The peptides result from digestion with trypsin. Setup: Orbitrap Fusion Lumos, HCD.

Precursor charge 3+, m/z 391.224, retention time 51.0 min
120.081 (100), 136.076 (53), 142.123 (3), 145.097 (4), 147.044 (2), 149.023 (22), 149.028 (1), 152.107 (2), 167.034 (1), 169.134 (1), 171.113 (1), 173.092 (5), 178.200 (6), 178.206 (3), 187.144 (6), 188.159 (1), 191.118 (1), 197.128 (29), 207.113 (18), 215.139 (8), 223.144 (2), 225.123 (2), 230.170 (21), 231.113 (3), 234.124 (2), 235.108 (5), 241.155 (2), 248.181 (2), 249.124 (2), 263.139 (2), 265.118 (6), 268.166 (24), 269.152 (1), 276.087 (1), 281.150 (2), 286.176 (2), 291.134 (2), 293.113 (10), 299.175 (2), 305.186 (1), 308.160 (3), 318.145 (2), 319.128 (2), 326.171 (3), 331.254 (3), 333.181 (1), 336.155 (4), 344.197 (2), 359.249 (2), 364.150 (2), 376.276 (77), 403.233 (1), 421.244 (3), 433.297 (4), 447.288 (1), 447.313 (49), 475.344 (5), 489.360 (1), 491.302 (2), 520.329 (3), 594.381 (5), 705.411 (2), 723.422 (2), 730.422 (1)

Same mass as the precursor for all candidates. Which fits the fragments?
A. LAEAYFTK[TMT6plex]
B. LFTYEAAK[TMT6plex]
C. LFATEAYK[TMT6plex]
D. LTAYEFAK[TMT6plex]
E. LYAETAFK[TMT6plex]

Answer: D

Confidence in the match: 99%
Explained peaks:
m/z 120.081: imm F
m/z 376.276: y1
m/z 136.076: imm Y
m/z 447.313: y2
m/z 197.128: b2-H2O
m/z 268.166: b3-H2O
m/z 230.170: cleaved tag
m/z 207.113: int. AY-CO
m/z 293.113: int. YE
m/z 215.139: b2
m/z 187.144: a2
m/z 265.118: int. YE-CO
m/z 173.092: int. TA
m/z 594.381: y3
m/z 235.108: int. AY
m/z 145.097: int. TA-CO
m/z 336.155: int. TAY
m/z 705.411: y4-H2O
m/z 318.145: int. TAY-H2O
m/z 286.176: b3
m/z 359.249: y1-NH3
m/z 723.422: y4
m/z 364.150: int. AYE